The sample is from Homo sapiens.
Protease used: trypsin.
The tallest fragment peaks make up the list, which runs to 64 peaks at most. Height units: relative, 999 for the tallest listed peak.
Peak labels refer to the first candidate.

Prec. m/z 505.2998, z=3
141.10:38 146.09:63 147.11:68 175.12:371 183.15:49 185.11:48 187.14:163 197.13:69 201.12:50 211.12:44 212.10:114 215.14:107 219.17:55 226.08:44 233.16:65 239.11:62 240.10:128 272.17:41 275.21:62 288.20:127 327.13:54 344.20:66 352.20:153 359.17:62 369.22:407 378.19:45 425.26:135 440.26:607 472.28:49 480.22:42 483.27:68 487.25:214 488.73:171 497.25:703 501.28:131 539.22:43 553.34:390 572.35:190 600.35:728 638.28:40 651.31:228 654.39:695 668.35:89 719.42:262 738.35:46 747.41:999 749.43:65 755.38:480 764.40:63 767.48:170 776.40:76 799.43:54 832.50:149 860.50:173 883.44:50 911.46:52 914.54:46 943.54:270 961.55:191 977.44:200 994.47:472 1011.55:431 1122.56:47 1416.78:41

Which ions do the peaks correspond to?
175.12 -> y1 | 185.11 -> y3^2+ | 187.14 -> internal-IT-28 | 197.13 -> internal-IT-18 | 215.14 -> internal-IT | 272.17 -> y2 | 352.20 -> y3-17 | 369.22 -> y3 | 440.26 -> y4 | 483.27 -> b5-18 | 501.28 -> b5 | 553.34 -> y5 | 572.35 -> a6 | 600.35 -> b6 | 654.39 -> y6 | 719.42 -> a7 | 747.41 -> b7 | 767.48 -> y7 | 832.50 -> a8 | 860.50 -> b8 | 914.54 -> y8 | 943.54 -> b9-18 | 961.55 -> b9

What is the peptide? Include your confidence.
RVASSVFITLAPPR
Estimated confidence: 0.99

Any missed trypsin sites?
1 left uncut: after R1.